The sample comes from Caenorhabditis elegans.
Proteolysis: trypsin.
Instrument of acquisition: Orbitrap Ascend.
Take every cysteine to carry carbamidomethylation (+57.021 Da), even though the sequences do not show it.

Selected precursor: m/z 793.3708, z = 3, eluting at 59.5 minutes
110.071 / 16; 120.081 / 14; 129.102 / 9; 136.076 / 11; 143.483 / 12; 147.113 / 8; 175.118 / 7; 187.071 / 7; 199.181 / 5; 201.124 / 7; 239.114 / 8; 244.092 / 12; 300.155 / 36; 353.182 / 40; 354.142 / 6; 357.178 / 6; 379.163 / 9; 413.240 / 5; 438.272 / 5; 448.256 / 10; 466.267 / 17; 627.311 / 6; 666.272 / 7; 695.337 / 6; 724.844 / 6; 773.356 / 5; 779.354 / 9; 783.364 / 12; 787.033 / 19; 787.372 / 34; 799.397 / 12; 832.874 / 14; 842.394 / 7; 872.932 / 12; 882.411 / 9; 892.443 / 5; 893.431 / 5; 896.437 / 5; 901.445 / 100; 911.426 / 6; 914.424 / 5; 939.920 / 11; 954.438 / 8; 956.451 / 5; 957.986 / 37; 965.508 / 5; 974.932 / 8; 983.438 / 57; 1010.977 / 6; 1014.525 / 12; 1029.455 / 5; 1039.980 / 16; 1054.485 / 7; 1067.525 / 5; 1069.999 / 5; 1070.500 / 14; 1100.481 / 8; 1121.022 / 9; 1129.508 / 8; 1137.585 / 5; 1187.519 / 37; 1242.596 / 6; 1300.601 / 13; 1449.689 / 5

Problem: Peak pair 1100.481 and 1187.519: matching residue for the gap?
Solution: The spacing comes out at 87.038. That corresponds to serine (S), residue mass 87.032.

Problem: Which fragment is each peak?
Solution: y18(2+) (983.438); y11 (1187.519); b3 (300.155); parent-18(3+) (787.372); y19(2+) (1039.980); H immonium (110.071); y15(2+) (832.874); y12 (1300.601); y7 (799.397); Y immonium (136.076); y17(2+) (939.920); y16(2+) (882.411); y18-17(2+) (974.932); y10 (1100.481); b2 (187.071); y5 (627.311); y8 (914.424); b4 (413.240); y9 (1029.455)

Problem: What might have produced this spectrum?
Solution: ADLLSDVSNYISADDTAHDLKD
Certainty: high
Close rivals: nothing close

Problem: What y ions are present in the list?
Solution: y5, y7, y8, y9, y10, y11, y12, y15, y16, y17, y18 and y19.

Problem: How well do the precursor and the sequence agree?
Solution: The theoretical value, m/z 793.3713, yields a relative error of -0.7 ppm.

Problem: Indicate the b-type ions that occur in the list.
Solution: b2, b3 and b4.